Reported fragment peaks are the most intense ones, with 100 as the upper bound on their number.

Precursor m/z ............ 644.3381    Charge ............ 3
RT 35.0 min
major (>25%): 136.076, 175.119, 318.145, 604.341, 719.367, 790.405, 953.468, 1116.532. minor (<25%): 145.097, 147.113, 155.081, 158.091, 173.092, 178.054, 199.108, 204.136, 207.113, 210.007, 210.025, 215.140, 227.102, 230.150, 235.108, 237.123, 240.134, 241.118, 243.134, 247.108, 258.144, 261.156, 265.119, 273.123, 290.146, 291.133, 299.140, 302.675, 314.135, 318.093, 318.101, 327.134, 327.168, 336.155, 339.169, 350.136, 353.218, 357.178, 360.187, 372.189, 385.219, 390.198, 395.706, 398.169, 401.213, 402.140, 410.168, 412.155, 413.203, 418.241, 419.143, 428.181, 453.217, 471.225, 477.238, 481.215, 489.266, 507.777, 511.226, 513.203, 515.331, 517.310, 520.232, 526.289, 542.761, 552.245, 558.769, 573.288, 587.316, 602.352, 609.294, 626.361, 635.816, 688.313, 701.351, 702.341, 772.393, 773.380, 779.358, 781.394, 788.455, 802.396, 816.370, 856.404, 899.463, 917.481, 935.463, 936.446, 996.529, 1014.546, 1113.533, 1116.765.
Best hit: KELSDDTKPESVIVEGGK 90%
Modifications: none; Calculated mass: 1929.9895 Da; Error: +1.5 ppm; Explained intensity: 9%; Cleavages seen: 11 of 17; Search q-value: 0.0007; Neutral mass: 1929.992 Da; Residues whose order the peaks leave open: K1-E2, L3-D5, T7-K8, P9-E10, S11-V12
What each peak is: 147.11 y1, 204.14 y2, 230.15 a2, 240.13 b2-H2O, 241.12 b2-NH3, 258.14 b2, 261.16 y3, 353.22 b3-H2O, 372.19 y4-H2O, 390.20 y4, 489.27 y5, 507.78 y10^2, 573.29 b5, 602.35 y6, 688.31 b6, 788.46 y8, 996.53 y10-H2O, 1014.55 y10

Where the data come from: Digestion of the proteins employed trypsin. Peptides were fragmented with HCD and the spectra were recorded on Q Exactive.